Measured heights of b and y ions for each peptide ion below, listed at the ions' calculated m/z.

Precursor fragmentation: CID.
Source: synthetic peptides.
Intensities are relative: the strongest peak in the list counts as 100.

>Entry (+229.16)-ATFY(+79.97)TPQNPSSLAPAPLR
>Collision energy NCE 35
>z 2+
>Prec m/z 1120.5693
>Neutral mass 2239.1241
385.256   16 [y3]
402.255   9 [b2]
456.293   3 [y4]
549.323   12 [b3]
553.346   75 [y5]
624.383   46 [y6]
625.846   10 [y12 2+]
674.373   1 [y13 2+]
737.467   12 [y7]
792.353   19 [b4]
824.499   18 [y8]
846.411   1 [y15 2+]
893.401   33 [b5]
911.531   7 [y9]
919.945   2 [y16 2+]
990.453   14 [b6]
1008.584   100 [y10]
1122.627   6 [y11]
1232.555   59 [b8]
1250.685   4 [y12]
1329.608   15 [b9]
1347.738   97 [y13]
1416.640   3 [b10]
1448.786   26 [y14]
1616.756   2 [b12]
1687.793   33 [b13]
1691.815   12 [y15]
1784.846   1 [b14]
1838.884   15 [y16]
1855.883   12 [b15]
1939.931   12 [y17]

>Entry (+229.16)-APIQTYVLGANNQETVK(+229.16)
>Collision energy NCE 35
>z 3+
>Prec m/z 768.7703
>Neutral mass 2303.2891
301.207   6 [b1]
376.276   100 [y1]
417.250   2 [y5 2+]
474.272   4 [y6 2+]
475.344   27 [y2]
511.344   6 [b3]
531.293   8 [y7 2+]
566.812   4 [y8 2+]
576.392   35 [y3]
595.322   16 [y9 2+]
639.403   12 [b4]
651.864   20 [y10 2+]
701.399   6 [y11 2+]
705.434   35 [y4]
740.450   35 [b5]
782.930   2 [y12 2+]
833.493   18 [y5]
897.483   8 [y14 2+]
903.514   18 [b6]
947.536   35 [y6]
1002.582   39 [b7]
1061.579   20 [y7]
1115.666   41 [b8]
1132.616   8 [y8]
1172.688   20 [b9]
1189.637   16 [y9]
1243.725   18 [b10]
1302.721   4 [y10]
1357.768   4 [b11]

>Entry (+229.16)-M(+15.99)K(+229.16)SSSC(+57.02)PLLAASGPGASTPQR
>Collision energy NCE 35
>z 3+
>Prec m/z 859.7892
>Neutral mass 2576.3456
400.230   9 [y3]
501.278   6 [y4]
578.299   20 [b6 2+]
588.310   11 [y5]
626.825   6 [b7 2+]
659.347   6 [y6]
683.367   57 [b8 2+]
711.889   6 [y15 2+]
716.369   3 [y7]
739.909   100 [b9 2+]
775.428   94 [b10 2+]
810.946   51 [b11 2+]
813.421   51 [y8]
821.496   3 [b3]
870.443   43 [y9]
882.973   29 [b13 2+]
957.475   49 [y10]
960.010   6 [b15 2+]
995.560   11 [b5]
1028.512   37 [y11]
1039.045   6 [b17 2+]
1089.569   6 [b18 2+]
1099.549   43 [y12]
1101.081   6 [y20 2+]
1155.590   9 [b6]
1202.124   3 [b20 2+]
1212.633   17 [y13]
1422.770   9 [y15]
1478.811   3 [b9]
1549.848   3 [b10]

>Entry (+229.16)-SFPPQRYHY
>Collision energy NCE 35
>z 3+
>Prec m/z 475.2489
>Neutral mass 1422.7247
182.081   12 [y1]
317.202   2 [b1]
319.140   5 [y2]
383.685   24 [y5 2+]
432.212   4 [y6 2+]
464.271   47 [b2]
480.738   3 [y7 2+]
553.303   44 [b7 2+]
554.272   4 [y8 2+]
561.323   1 [b3]
621.833   100 [b8 2+]
638.305   5 [y4]
766.363   5 [y5]
786.435   1 [b5]
863.416   11 [y6]

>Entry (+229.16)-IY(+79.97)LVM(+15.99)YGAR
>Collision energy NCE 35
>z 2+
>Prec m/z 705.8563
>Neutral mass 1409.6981
246.156   8 [y2]
303.178   28 [y3]
343.254   27 [b1]
466.241   100 [y4]
586.284   19 [b2]
613.276   26 [y5]
699.368   20 [b3]
712.345   3 [y6]
798.436   88 [b4]
825.429   11 [y7]
945.472   76 [b5]
1068.458   33 [y8]
1108.535   30 [b6]
1165.557   15 [b7]
1236.594   38 [b8]

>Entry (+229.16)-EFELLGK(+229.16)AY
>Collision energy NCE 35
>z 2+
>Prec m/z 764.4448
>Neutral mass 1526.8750
359.213   14 [b1]
506.281   11 [b2]
585.342   1 [y8 2+]
610.376   9 [y3]
635.324   33 [b3]
638.389   64 [b7 2+]
667.398   32 [y4]
673.908   100 [b8 2+]
748.408   27 [b4]
780.482   17 [y5]
861.492   21 [b5]
893.566   20 [y6]
918.513   7 [b6]
1022.608   12 [y7]
1169.677   13 [y8]

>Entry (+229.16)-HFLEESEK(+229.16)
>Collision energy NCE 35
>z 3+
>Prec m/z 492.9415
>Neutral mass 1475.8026
253.163   1 [y2 2+]
257.652   5 [b2 2+]
296.679   12 [y3 2+]
314.194   22 [b3 2+]
361.200   4 [y4 2+]
367.229   13 [b1]
376.276   89 [y1]
378.716   64 [b4 2+]
425.721   5 [y5 2+]
443.237   100 [b5 2+]
482.263   4 [y6 2+]
486.753   5 [b6 2+]
505.318   52 [y2]
514.298   28 [b2]
551.274   46 [b7 2+]
555.798   2 [y7 2+]
592.350   71 [y3]
627.382   52 [b3]
721.393   23 [y4]
756.424   25 [b4]
850.436   8 [y5]
885.467   10 [b5]
972.499   1 [b6]

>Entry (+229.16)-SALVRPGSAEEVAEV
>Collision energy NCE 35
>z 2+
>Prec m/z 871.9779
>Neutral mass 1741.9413
317.202   2 [b1]
388.239   3 [b2]
501.323   5 [b3]
599.343   12 [b10 2+]
600.392   10 [b4]
663.864   51 [b11 2+]
713.880   46 [y14 2+]
748.917   54 [b13 2+]
756.493   9 [b5]
813.438   100 [b14 2+]
853.546   2 [b6]
987.463   5 [y10]
1143.564   5 [y11]
1197.679   3 [b10]
1242.632   4 [y12]
1326.721   4 [b11]
1355.717   2 [y13]
1425.790   3 [b12]
1426.754   4 [y14]
1496.827   3 [b13]

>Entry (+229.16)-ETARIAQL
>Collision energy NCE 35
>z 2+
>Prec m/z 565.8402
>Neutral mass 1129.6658
260.160   3 [y2]
331.198   11 [y3]
336.214   2 [y6 2+]
344.203   33 [b4 2+]
386.737   4 [y7 2+]
400.745   7 [b5 2+]
436.264   20 [b6 2+]
444.282   4 [y4]
460.260   76 [b2]
500.293   98 [b7 2+]
531.298   7 [b3]
600.383   3 [y5]
671.420   100 [y6]
687.399   7 [b4]
800.483   14 [b5]
871.520   6 [b6]
999.578   2 [b7]

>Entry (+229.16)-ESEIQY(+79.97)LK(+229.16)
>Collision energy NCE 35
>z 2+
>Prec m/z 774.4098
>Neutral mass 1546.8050
359.213   46 [b1]
376.276   84 [y1]
430.728   1 [y4 2+]
446.245   23 [b2]
489.360   33 [y2]
575.287   100 [b3]
688.371   68 [b4]
732.389   34 [y3]
816.430   38 [b5]
860.448   5 [y4]
973.532   78 [y5]
1059.460   31 [b6]
1102.575   7 [y6]
1172.544   58 [b7]
1189.607   62 [y7]